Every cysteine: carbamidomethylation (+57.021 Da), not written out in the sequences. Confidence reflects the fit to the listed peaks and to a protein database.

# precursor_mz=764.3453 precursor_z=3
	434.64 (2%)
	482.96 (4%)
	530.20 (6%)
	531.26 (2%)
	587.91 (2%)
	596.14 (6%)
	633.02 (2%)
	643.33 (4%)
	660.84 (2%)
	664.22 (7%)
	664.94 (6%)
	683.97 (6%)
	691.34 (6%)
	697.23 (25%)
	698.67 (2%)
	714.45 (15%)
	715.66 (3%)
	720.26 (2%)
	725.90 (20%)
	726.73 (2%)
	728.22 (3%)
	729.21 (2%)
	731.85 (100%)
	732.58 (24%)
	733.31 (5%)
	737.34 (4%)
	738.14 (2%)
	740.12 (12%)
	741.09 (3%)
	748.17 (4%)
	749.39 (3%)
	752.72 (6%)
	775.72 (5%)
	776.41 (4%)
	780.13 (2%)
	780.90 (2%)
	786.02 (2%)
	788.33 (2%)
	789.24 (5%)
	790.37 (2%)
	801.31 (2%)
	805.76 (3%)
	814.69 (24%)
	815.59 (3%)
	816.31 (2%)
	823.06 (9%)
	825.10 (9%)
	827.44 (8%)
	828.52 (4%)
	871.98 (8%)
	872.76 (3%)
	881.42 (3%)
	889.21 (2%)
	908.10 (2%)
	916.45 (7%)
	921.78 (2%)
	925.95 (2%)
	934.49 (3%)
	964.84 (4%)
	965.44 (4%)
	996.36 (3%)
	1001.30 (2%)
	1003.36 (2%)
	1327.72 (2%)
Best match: SDCSVDGGRS(+79.97)PEHIAILQNR, 0.99
PTMs: phosphorylation on S10 | Theoretical neutral mass: 2290.0162 Da | Error: -0.9 ppm | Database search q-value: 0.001 | Source protein: LEK1 (Cenpf, Q155P7) | Protein's organism: Mus musculus | Neutral mass: 2290.014 Da
Fragment annotation:
- y4, 530.20
- y5, 643.33
- y6, 714.45
- y7, 827.44
- y13++, 786.02
- y14++, 814.69
- y15++, 871.98
- y17++, 964.84
- y18+++, 697.23
- b13++, 732.58
- b14++, 789.24
- b15++, 825.10
- b16++, 881.42
- y15-H3PO4++, 823.06
- b10-H3PO4, 1003.36
- b13-H3PO4++, 683.97
- b14-H3PO4++, 740.12
- b15-H3PO4++, 775.72
- prec-H3PO4+++, 731.85
- y4 isotope, 531.26
- y7 isotope, 828.52

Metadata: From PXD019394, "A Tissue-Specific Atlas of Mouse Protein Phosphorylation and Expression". Sample species: Mus musculus. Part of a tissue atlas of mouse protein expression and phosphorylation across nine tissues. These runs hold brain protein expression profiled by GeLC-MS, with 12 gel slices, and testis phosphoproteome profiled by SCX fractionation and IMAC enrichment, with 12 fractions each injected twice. Recorded for this sample: run type: fraction series; material: testis; extract: phosphopeptides, SCX-IMAC enrichment; fraction: 12. Enzyme: trypsin. The instrument was LTQ Orbitrap, and the fragmentation method was CID. The fragment scans are low resolution (about ±0.5 m/z).